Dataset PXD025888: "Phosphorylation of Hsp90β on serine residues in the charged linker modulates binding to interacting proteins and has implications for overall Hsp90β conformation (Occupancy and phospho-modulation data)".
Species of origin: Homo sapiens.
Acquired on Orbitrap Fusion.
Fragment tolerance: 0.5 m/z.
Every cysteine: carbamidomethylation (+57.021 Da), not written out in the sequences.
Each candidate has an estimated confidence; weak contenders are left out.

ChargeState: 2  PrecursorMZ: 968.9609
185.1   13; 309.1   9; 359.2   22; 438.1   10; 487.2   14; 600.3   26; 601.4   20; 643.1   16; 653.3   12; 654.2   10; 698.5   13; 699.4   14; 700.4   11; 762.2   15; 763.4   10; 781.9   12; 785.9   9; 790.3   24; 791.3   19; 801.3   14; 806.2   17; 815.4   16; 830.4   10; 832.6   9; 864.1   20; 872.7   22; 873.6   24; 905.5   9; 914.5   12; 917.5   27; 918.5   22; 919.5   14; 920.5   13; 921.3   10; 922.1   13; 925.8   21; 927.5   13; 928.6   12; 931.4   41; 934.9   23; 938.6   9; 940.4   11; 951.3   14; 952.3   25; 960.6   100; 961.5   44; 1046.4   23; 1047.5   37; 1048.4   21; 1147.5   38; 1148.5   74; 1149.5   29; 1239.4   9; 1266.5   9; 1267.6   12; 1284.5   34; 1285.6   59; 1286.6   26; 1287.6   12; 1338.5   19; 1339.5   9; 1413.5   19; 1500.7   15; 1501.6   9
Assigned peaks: 931.4 y16-H2O²⁺, 1147.5 y10, 1284.5 y11, 917.5 y8, 600.3 y5, 790.3 b7, 1046.4 y9, 359.2 y3, 699.4 y6, 487.2 y4, 185.1 y1, 1267.6 y11-NH3, 653.3 b6, 940.4 y16²⁺, 438.1 b4, 830.4 y7, 309.1 b3, 1266.5 y11-H2O
Interpretation: GK(+8)DESQHTESMVLQSSR(+10) (prob. 99%)
Mods: a heavy SILAC label on K2 and a heavy SILAC label on R17; Error: -0.1 ppm; Intensity explained: 27%; Bonds covered: 13 of 16